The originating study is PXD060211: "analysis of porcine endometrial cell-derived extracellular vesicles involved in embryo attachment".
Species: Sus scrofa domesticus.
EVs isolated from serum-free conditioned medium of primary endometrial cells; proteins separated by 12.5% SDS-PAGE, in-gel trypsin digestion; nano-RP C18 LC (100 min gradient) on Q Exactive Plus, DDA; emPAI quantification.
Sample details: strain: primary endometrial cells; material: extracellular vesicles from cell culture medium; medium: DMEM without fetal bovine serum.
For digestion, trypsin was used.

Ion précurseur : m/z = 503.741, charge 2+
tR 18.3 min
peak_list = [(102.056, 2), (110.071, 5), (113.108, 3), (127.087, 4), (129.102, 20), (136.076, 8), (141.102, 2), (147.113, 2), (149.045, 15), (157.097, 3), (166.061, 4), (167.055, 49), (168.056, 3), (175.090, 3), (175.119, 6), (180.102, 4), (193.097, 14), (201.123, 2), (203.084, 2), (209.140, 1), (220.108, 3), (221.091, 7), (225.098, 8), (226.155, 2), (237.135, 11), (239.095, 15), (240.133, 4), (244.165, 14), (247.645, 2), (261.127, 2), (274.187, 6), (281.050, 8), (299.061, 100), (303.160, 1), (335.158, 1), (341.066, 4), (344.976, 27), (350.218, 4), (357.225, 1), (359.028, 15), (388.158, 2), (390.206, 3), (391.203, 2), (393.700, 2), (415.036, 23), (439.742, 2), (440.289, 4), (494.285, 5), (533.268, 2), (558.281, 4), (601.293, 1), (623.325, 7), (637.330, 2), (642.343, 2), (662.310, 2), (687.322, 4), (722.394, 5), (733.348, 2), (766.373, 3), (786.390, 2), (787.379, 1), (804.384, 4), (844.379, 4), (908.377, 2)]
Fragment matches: 175.119 y1; 274.187 y2; 558.281 y4; 687.322 y5; 786.390 y6; 393.700 y6++; 221.091 b2; 357.225 y3-CH4SO; 494.285 y4-CH4SO; 623.325 y5-CH4SO; 335.158 y5-H2O++; 722.394 y6-CH4SO; 193.097 a2; 102.056 imm. E; 110.071 imm. H; 136.076 imm. Y
Matches:
* GYVEHM[Oxidation]VR (probable)
Formula: C43H67N13O13S; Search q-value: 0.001; Order not fixed by the main ion series: G1-Y2, H5-M6